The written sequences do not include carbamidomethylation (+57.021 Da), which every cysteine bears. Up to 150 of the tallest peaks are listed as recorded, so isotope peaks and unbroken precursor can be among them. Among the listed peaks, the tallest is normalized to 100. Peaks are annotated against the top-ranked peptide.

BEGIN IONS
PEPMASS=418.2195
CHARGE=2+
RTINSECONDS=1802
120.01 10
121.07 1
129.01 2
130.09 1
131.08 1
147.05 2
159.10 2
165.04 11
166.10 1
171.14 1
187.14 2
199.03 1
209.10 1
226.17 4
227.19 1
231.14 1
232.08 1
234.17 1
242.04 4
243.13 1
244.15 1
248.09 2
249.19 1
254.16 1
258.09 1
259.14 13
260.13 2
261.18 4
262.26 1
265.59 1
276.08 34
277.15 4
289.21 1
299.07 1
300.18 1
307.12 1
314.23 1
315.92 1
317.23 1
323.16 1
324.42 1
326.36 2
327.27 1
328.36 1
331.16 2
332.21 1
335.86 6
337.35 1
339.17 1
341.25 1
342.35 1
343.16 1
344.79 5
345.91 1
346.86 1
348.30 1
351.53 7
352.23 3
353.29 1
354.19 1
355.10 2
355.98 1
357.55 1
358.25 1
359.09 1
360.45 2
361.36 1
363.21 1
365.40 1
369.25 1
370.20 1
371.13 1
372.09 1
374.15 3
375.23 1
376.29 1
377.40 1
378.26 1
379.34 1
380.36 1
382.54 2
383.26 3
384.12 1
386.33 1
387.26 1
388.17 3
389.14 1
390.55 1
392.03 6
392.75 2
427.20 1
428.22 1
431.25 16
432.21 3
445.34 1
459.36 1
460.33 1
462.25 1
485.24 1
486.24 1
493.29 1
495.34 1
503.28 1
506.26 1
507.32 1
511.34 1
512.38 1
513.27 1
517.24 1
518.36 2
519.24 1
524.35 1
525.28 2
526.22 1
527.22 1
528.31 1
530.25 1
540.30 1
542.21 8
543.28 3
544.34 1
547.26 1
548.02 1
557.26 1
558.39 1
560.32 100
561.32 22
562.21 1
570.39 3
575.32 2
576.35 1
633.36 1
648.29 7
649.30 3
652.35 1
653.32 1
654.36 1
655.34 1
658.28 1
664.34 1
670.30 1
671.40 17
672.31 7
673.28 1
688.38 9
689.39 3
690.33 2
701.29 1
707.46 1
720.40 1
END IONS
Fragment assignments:
| m/z | ion |
|---|---|
| 261.18 | y2 |
| 374.15 | y3 |
| 431.25 | y4 |
| 560.32 | y5 |
| 688.38 | y6 |
| 344.79 | y6^2 |
| 276.08 | b2 |
| 575.32 | b5 |
| 542.21 | y5-18 |
| 259.14 | b2-17 |
| 388.17 | b3-17 |
| 671.40 | b6-18 or y6-17 |
| 375.23 | y3 13C |
| 432.21 | y4 13C |
| 561.32 | y5 13C |
| 576.35 | b5 13C |
Call: FQEGLNK
How sure: 99%
Monoisotopic mass: 834.4236 Da
Precursor error: +1.1 ppm
Intensity explained: 56%
Source protein: Uncharacterized protein (mhp232, Q601H0)
Species: Mesomycoplasma hyopneumoniae

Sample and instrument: Species listed for the study: Mesomycoplasma hyopneumoniae 232 and Mycoplasma feriruminatoris. Experimental condition: strain: 232; material: cells; medium: Hayflick medium without glucose with 0.5% sodium pyruvate; time: 48 h growth. The protease here was trypsin. Spectra from LTQ Orbitrap Velos, fragmentation method CID. Fragments were measured at unit resolution, so match them within 0.5 m/z.